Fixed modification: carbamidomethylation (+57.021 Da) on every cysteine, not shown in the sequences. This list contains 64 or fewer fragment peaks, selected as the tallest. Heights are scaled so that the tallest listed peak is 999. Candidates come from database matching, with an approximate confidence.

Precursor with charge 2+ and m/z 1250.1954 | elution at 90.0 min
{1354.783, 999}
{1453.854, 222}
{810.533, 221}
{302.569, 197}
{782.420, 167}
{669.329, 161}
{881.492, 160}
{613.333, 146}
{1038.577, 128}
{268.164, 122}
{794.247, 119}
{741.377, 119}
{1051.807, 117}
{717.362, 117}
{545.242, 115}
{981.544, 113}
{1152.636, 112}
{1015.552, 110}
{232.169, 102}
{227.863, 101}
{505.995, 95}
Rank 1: YTPIGVCAAIVPWNFPVLLAIGK, low
Fragment matches:
* 268.164 = int(PIG)
* 613.333 = b_6-18
* 741.377 = int(PWNFPV)
* 810.533 = y_8
* 1354.783 = y_12
* 1453.854 = y_13

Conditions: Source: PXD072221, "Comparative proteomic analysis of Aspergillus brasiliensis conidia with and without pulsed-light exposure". Sample: Aspergillus brasiliensis CBS 101740. enzyme=trypsin. MS instrument: Q Exactive HF.